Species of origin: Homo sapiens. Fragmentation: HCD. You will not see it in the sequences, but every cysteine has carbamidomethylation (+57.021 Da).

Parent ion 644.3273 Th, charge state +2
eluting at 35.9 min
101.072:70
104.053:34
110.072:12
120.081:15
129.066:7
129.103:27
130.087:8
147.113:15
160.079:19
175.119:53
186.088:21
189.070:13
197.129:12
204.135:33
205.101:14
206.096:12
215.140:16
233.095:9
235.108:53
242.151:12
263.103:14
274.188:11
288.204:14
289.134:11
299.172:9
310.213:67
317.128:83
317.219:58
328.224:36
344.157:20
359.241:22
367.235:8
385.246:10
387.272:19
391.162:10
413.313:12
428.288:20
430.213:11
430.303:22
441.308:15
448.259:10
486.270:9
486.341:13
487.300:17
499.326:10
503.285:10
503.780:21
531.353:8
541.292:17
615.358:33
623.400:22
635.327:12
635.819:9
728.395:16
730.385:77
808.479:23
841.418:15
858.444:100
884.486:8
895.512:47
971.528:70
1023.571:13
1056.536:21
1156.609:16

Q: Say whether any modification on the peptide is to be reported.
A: No, none to report.

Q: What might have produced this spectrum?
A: MGQLQDQQALR - firm

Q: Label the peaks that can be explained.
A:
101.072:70 imm(Q)
104.053:34 imm(M)
110.072:12 n/a
120.081:15 n/a
129.066:7 n/a
129.103:27 n/a
130.087:8 n/a
147.113:15 n/a
160.079:19 n/a
175.119:53 y1
186.088:21 int(GQ)
189.070:13 b2
197.129:12 n/a
204.135:33 n/a
205.101:14 n/a
206.096:12 n/a
215.140:16 n/a
233.095:9 n/a
235.108:53 n/a
242.151:12 int(QL)
263.103:14 n/a
274.188:11 n/a
288.204:14 y2
289.134:11 a3
299.172:9 int(GQL)
310.213:67 n/a
317.128:83 b3
317.219:58 n/a
328.224:36 n/a
344.157:20 n/a
359.241:22 y3
367.235:8 n/a
385.246:10 n/a
387.272:19 n/a
391.162:10 n/a
413.313:12 n/a
428.288:20 n/a
430.213:11 b4
430.303:22 n/a
441.308:15 n/a
448.259:10 n/a
486.270:9 y8++
486.341:13 n/a
487.300:17 y4
499.326:10 n/a
503.285:10 n/a
503.780:21 n/a
531.353:8 n/a
541.292:17 y9-H2O++
615.358:33 y5
623.400:22 n/a
635.327:12 p-H2O++
635.819:9 p-NH3++
728.395:16 n/a
730.385:77 y6
808.479:23 n/a
841.418:15 y7-NH3
858.444:100 y7
884.486:8 n/a
895.512:47 n/a
971.528:70 y8
1023.571:13 n/a
1056.536:21 n/a
1156.609:16 y10

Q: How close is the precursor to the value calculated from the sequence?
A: theoretical_mz=644.3273; error=-0.1 ppm.

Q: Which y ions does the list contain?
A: y1, y2, y3, y4, y5, y6, y7, y8 and y10.

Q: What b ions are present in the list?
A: b2, b3 and b4.